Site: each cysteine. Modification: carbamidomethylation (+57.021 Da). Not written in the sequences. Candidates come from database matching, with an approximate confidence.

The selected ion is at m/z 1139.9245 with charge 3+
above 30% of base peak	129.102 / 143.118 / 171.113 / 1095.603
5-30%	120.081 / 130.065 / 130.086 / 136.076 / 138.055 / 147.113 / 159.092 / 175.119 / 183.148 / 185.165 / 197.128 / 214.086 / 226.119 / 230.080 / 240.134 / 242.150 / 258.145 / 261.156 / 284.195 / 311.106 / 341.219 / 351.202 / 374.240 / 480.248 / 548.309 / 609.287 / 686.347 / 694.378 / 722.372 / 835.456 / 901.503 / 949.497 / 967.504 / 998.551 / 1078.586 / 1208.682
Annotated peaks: y1 +K at 147.113, y2 +N at 261.156, y3 +L at 374.240, y8 at 901.503, y9 +P at 998.551, y10 +P at 1095.603, y10++ at 548.309, y11 +L at 1208.682, b2 +AV at 171.113, b3 +I at 284.195, b4 +G at 341.219, y1-H2O at 129.102, y1-NH3 at 130.086, y10-NH3 at 1078.586, a2 at 143.118, internal EK-H2O at 240.134, internal EK at 258.145, internal YM(ox) at 311.106, internal PPGV at 351.202, internal PPGVE at 480.248, internal PPGVEE at 609.287, imm. Y at 136.076, imm. W at 159.092
Candidate peptides: {"AVIGSTYM(ox)LTQDEVLWEKELPPGVEELLNK": 0.90}
Modified residues: oxidation on M8; Theoretical neutral mass: 3416.7425 Da; Precursor error: +2.7 ppm; Explained intensity: 73%; Backbone bonds with an ion: 10 of 29; Species: Homo sapiens; Residues whose order the peaks leave open: A1-V2, S5-E19, G23-L27

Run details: The sample material stems from Homo sapiens. Peptides were produced with trypsin as the protease. How were the ions fragmented? By HCD.